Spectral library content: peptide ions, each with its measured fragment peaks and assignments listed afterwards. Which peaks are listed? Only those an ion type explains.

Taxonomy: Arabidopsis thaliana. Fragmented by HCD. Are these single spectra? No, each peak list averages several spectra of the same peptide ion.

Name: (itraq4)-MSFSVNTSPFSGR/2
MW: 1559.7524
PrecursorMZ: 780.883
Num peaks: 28
145.1088 100 whole tag
158.0923 13 y1-17
175.1187 18 y1
207.1128 5 int. SF-28
217.1334 14 int. PF-28
232.1408 7 y2
235.1072 5 int. SF
245.1282 9 int. PF
248.1549 17 a1
276.1498 22 b1
302.1462 6 y3-17
319.1728 6 y3
332.1603 10 int. SPF
345.1715 7 b2-18
363.1815 13 b2
482.2555 18 a3
492.2402 5 b3-18
510.2489 10 b3
546.2655 11 y5-17
563.2929 16 y5
579.2728 26 b4-18
597.2813 9 b4
650.3246 9 y6
678.3400 7 b5-18
751.3716 7 y7
865.4152 12 y8
1051.5146 10 y10
1285.6165 6 y12
ID confidence: confident

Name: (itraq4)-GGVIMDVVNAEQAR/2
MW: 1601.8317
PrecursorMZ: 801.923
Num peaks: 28
145.1082 14 whole tag
158.0924 11 y1-17
174.1354 9 a1
175.1191 27 y1
186.0878 3 int. NA
202.1308 16 b1
214.1191 3 int. VN
229.1296 5 y2-17
231.1576 11 a2
246.1566 5 y2
247.0754 3 int. MD
259.1524 47 b2
330.2263 100 a3
346.1421 3 int. MDV
358.2209 100 b3
374.2150 10 y3
443.3112 9 a4
471.3053 22 b4
602.3431 3 b5
671.3097 3 y6-17
688.3383 5 y6
717.3734 22 b6
787.4058 7 y7
816.4443 4 b7
886.4749 18 y8
1001.4998 8 y9
1132.5421 9 y10
1245.6256 4 y11
ID confidence: confident